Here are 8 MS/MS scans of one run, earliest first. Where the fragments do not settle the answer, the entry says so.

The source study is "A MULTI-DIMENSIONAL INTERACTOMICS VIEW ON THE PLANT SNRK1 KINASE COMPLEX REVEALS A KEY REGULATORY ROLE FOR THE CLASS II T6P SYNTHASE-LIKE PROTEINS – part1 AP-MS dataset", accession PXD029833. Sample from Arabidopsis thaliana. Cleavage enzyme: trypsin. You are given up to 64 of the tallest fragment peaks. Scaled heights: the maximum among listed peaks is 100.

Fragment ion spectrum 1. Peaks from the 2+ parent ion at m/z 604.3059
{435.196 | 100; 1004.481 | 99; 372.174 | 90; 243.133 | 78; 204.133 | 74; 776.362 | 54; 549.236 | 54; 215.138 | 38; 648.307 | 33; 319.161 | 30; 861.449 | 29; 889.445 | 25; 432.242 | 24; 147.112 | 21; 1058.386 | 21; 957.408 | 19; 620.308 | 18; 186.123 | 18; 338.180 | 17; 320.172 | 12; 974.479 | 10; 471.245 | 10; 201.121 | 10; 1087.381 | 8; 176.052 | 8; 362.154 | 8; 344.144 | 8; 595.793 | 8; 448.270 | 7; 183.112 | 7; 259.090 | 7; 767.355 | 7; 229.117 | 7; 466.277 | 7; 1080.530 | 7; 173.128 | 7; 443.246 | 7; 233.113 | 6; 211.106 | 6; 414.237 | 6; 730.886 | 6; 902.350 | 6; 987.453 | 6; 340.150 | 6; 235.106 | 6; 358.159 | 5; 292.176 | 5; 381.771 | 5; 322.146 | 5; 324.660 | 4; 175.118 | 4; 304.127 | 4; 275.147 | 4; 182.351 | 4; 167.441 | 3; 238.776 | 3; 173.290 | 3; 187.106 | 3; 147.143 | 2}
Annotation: 147.112: y1 +K; 204.133: y2 +G; 319.161: y3 +D; 432.242: y4 +L; 320.172: b2 +RY; 435.196: b3 +N(deam); 549.236: b4 +N; 648.307: b5 +V; 324.660: b5^2; 776.362: b6 +Q; 889.445: b7 +L; 1004.481: b8 +D; 186.123: y2-H2O; 187.106: y2-NH3; 414.237: y4-H2O; 987.453: b8-NH3; 292.176: a2; 620.308: a5; 861.449: a7; 595.793: precursor-NH3^2; 201.121: internal LD-CO; 229.117: internal LD
Interpretation: RYN(deam)NVQLDGK (fairly high); or RYNN(deam)VQLDGK (very low)
PTMs: deamidation on N3
Calculated monoisotopic mass: 1206.5993 Da
Explained intensity: 59%
Bonds covered: 8 of 9

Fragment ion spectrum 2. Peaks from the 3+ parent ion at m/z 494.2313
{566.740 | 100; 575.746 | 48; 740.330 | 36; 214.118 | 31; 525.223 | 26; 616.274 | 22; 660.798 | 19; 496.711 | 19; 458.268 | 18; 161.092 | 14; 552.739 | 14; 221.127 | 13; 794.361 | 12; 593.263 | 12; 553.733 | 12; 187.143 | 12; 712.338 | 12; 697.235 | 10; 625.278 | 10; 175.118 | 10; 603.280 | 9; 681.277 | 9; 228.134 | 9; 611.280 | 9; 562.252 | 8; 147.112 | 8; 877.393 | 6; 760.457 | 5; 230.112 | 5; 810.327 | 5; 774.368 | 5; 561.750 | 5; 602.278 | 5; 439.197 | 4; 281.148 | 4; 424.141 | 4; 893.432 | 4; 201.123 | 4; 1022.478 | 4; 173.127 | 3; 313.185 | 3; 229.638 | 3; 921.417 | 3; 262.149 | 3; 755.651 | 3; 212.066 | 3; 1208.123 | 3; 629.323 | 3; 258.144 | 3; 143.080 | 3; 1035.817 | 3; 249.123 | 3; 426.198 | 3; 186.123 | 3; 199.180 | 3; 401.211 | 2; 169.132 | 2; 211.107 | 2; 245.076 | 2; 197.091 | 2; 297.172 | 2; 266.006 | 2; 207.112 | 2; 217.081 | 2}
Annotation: 161.092: y2 +AA; 593.263: b5; 740.330: b6 +F; 877.393: b7 +H; 439.197: b7^2; 496.711: b8^2 +N(deam); 525.223: b9^2 +G; 575.746: b10^2 +T; 625.278: b11^2 +V; 660.798: b12^2 +A; 143.080: y2-H2O; 214.118: y3-H2O; 313.185: y4-H2O; 566.740: b10-H2O^2; 616.274: b11-H2O^2; 712.338: a6; 173.127: internal TV-CO; 201.123: internal TV; 258.144: internal GTV
Interpretation: SRDYAFHN(deam)GTVAAA (high)
PTMs: deamidation on N8
Calculated monoisotopic mass: 1479.6743 Da
Explained intensity: 60%
Bonds covered: 8 of 13
From protein: FCS-Like Zinc finger 1 (FLZ1, Q9FGQ9)

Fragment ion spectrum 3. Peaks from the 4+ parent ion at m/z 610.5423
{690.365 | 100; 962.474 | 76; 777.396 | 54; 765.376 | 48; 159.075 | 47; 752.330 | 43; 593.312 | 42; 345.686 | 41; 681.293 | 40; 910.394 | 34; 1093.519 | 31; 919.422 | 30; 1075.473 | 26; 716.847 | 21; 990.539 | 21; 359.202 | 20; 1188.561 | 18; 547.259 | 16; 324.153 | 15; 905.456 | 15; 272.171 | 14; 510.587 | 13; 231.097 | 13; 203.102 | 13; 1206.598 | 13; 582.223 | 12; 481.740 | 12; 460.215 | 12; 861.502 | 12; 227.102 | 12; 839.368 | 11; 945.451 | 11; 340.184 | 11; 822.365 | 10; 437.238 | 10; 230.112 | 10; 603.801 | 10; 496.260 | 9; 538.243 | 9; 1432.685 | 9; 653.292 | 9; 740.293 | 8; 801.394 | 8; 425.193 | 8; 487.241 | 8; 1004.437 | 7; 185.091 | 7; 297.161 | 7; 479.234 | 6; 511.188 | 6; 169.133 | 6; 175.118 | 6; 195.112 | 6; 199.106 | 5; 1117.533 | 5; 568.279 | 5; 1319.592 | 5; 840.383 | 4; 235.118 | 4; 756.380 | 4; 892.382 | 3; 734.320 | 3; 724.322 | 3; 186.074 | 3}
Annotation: 175.118: y1 +R; 272.171: y2 +P; 359.202: y3 +S; 496.260: y4 +H; 593.312: y5 +P; 297.161: y5^2; 690.365: y6 +P; 345.686: y6^2; 777.396: y7 +S; 905.456: y8 +Q; 962.474: y9 +G; 481.740: y9^2; 1093.519: y10 +M; 547.259: y10^2; 1206.598: y11 +L; 603.801: y11^2; 1432.685: y13 +PE; 716.847: y13^2; 765.376: y14^2 +P; 510.587: y14^3; 159.075: b2 +SA; 230.112: b3 +A; 740.293: b8; 910.394: b10 +VA; 479.234: y4-NH3; 945.451: y9-NH3; 892.382: b10-H2O; 185.091: internal SP; 195.112: internal PP; 199.106: internal PE-CO; 227.102: internal PE; 235.118: internal PH; 324.153: internal PPE; 340.184: internal PEL; 437.238: internal PPEL; 568.279: internal PPELM
Interpretation: SAASDGNHVAPPELMGQSPPHSPR (high)
PTMs: none
Calculated monoisotopic mass: 2438.1397 Da
Explained intensity: 68%
Bonds covered: 16 of 23

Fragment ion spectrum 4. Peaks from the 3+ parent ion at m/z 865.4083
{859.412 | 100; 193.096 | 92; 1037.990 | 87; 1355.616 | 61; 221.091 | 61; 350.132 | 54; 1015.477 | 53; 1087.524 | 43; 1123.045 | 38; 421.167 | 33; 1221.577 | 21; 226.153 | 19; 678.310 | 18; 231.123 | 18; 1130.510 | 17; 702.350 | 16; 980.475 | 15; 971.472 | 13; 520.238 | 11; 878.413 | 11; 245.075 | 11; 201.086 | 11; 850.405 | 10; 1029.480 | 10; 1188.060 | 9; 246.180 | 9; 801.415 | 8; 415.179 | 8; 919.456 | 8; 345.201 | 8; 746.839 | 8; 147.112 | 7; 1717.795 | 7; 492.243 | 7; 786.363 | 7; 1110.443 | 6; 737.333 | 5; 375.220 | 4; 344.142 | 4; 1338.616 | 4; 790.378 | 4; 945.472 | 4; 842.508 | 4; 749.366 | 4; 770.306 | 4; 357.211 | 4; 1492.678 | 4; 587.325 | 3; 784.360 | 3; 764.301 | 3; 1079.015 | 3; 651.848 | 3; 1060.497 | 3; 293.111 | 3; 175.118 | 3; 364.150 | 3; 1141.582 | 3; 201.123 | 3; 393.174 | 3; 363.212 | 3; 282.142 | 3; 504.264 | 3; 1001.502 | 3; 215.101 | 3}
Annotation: 147.112: y1 +K; 246.180: y2 +V; 375.220: y3 +E; 504.264: y4 +E; 878.413: y7 +STW; 1015.477: y8 +H; 1130.510: y9 +N(deam); 1355.616: y11 +PQ; 678.310: y11^2; 1492.678: y12 +H; 746.839: y12^2; 859.412: y14^2 +PK; 980.475: y16^2 +EI; 1037.990: y17^2 +D; 1087.524: y18^2 +V; 1123.045: y19^2 +A; 221.091: b2 +GY; 350.132: b3 +E; 421.167: b4 +A; 520.238: b5 +V; 764.301: b7 +DE; 790.378: b14^2; 357.211: y3-H2O; 850.405: y14-H2O^2; 971.472: y16-H2O^2; 1029.480: y17-NH3^2; 1079.015: y18-NH3^2; 1221.577: b11-H2O; 193.096: a2; 393.174: a4; 492.243: a5; 201.086: internal EA; 215.101: internal VD; 226.153: internal PK; 245.075: internal DE; 293.111: internal YE; 344.142: internal VDE; 363.212: internal PKH; 364.150: internal YEA; 415.179: internal EAVD
Interpretation: GYEAVDEIPKHPQN(deam)HSTWEEVK (high)
PTMs: deamidation on N14
Calculated monoisotopic mass: 2593.2085 Da
Explained intensity: 86%
Bonds covered: 16 of 21

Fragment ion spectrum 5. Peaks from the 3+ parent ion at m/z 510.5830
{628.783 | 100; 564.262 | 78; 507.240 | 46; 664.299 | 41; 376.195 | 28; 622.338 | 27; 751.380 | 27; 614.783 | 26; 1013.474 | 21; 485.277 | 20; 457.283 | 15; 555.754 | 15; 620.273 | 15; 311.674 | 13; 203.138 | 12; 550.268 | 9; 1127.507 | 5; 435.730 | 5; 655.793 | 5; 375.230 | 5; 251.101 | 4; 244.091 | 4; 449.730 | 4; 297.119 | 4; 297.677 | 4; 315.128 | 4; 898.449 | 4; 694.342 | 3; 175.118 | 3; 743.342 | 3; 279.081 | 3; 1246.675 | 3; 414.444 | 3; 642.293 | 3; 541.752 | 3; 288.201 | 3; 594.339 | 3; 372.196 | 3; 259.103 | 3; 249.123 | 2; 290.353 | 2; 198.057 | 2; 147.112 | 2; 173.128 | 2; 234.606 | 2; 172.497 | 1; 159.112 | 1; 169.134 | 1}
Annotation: 203.138: y2 +LA; 372.196: b3 +RTN; 485.277: b4 +L; 622.338: b5 +H; 311.674: b5^2; 751.380: b6 +E; 376.195: b6^2; 898.449: b7 +F; 449.730: b7^2; 1013.474: b8 +D; 507.240: b8^2; 1127.507: b9 +N; 564.262: b9^2; 628.783: b10^2 +E; 664.299: b11^2 +A; 555.754: b9-NH3^2; 620.273: b10-NH3^2; 655.793: b11-NH3^2; 457.283: a4; 244.091: internal NE; 297.119: internal NEA-H2O; 315.128: internal NEA
Interpretation: RTNLHEFDNEALA (high)
PTMs: none
Calculated monoisotopic mass: 1528.7270 Da
Explained intensity: 83%
Bonds covered: 9 of 12
From protein: SUPPRESSOR-OF-WHITE-APRICOT/SURP RNA-binding domain containing protein 1 (SWAP1, O49570)

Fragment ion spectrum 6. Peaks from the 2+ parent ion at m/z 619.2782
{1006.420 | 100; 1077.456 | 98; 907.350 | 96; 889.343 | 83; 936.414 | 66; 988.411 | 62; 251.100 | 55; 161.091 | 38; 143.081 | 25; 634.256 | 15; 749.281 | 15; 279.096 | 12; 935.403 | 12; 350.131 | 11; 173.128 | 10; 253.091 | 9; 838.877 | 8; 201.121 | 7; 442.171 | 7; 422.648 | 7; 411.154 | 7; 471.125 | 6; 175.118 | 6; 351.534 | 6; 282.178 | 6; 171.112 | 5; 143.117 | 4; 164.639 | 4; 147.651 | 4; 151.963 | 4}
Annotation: 161.091: y2 +AA; 279.096: b2 +DY; 350.131: b3 +A; 634.256: b5 +FH; 749.281: b6 +N(deam); 907.350: b8 +GT; 1006.420: b9 +V; 1077.456: b10 +A; 143.081: y2-H2O; 889.343: b8-H2O; 988.411: b9-H2O; 251.100: a2; 143.117: internal VA-CO; 171.112: internal VA; 173.128: internal TV-CO; 201.121: internal TV; 253.091: internal HN(deam)
Interpretation: DYAFHN(deam)GTVAAA (high)
PTMs: deamidation on N6
Calculated monoisotopic mass: 1236.5411 Da
Explained intensity: 82%
Bonds covered: 7 of 11
From protein: FCS-Like Zinc finger 1 (FLZ1, Q9FGQ9)

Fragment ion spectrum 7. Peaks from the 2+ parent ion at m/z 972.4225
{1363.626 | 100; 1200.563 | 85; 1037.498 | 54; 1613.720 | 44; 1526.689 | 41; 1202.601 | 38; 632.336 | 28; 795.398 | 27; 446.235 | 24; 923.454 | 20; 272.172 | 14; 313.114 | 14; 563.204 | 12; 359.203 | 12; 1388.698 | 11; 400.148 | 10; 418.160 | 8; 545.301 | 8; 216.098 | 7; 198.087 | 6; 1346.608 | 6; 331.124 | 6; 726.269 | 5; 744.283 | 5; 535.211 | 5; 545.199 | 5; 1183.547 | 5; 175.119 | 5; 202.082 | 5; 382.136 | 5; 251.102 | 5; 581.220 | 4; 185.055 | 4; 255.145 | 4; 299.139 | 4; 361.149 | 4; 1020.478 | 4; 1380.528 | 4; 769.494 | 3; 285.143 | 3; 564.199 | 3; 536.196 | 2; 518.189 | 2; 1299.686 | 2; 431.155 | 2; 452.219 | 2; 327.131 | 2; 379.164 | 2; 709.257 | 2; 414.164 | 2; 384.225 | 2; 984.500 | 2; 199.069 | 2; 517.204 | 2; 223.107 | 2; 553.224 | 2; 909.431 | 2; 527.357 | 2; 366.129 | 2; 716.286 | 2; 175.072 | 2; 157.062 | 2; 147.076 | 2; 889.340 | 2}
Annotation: 175.119: y1 +R; 272.172: y2 +P; 359.203: y3 +S; 446.235: y4 +S; 545.301: y5 +V; 632.336: y6 +S; 795.398: y7 +Y; 923.454: y8 +Q; 1037.498: y9 +N; 1200.563: y10 +Y; 1363.626: y11 +Y; 1526.689: y12 +Y; 1613.720: y13 +S; 331.124: b3 +N(deam)SQ; 418.160: b4 +S; 581.220: b5 +Y; 744.283: b6 +Y; 255.145: y2-NH3; 1020.478: y9-NH3; 1183.547: y10-NH3; 1346.608: y11-NH3; 185.055: b2-H2O; 313.114: b3-H2O; 400.148: b4-H2O; 563.204: b5-H2O; 726.269: b6-H2O; 889.340: b7-H2O; 175.072: a2; 553.224: a5; 716.286: a6; 198.087: internal SQ-H2O; 216.098: internal SQ; 223.107: internal SY-CO; 251.102: internal SY; 299.139: internal YY-CO; 327.131: internal YY; 414.164: internal SYY
Interpretation: N(deam)SQSYYYNQYSVSSPR (medium); or NSQ(deam)SYYYNQYSVSSPR (very low)
From protein: FCS-Like Zinc finger 1 (FLZ1, Q9FGQ9)

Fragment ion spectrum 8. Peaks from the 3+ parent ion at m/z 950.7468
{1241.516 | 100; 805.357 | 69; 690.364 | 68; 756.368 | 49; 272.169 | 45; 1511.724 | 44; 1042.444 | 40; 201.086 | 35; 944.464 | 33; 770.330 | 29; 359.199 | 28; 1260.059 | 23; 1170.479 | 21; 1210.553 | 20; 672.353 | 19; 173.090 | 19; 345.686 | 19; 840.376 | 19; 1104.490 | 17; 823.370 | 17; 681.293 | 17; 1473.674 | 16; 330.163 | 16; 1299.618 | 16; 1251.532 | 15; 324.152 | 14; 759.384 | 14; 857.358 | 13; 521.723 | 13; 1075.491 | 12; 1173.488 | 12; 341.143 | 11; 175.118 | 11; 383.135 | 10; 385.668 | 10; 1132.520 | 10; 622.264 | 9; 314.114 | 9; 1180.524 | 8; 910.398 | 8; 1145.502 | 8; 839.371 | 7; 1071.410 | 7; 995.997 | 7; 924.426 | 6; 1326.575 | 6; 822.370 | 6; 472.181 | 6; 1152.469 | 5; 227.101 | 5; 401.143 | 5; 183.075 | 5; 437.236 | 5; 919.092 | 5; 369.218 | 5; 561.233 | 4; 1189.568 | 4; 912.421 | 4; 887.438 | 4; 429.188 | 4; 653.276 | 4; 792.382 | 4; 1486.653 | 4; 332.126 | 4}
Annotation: 175.118: y1 +R; 272.169: y2 +P; 359.199: y3 +S; 690.364: y6 +PPH; 345.686: y6^2; 857.358: y7 +S(ph); 429.188: y7^2; 1042.444: y9 +GQ; 521.723: y9^2; 1173.488: y10 +M; 805.357: y14^2; 1145.502: y21^2; 1260.059: y24^2 +SAA; 840.376: y24^3; 201.086: b2 +EA; 332.126: b3 +M; 561.233: b6 +SAA; 1071.410: b11; 1170.479: b12 +V; 1241.516: b13 +A; 839.371: b17^2; 672.353: y6-H2O; 759.384: y7-H3PO4; 887.438: y8-H3PO4; 944.464: y9-H3PO4; 1511.724: y14-H3PO4; 756.368: y14-H3PO4^2; 1251.532: y24-NH3^2; 183.075: b2-H2O; 314.114: b3-H2O; 401.143: b4-H2O; 472.181: b5-H2O; 1152.469: b12-H2O; 173.090: a2; 227.101: internal PE; 324.152: internal PPE; 437.236: internal PPEL
Interpretation: EAMSAASDGNHVAPPELMGQS(ph)PPHSPR (low); or EAMSAASDGNHVAPPELMGQSPPHS(ph)PR (low)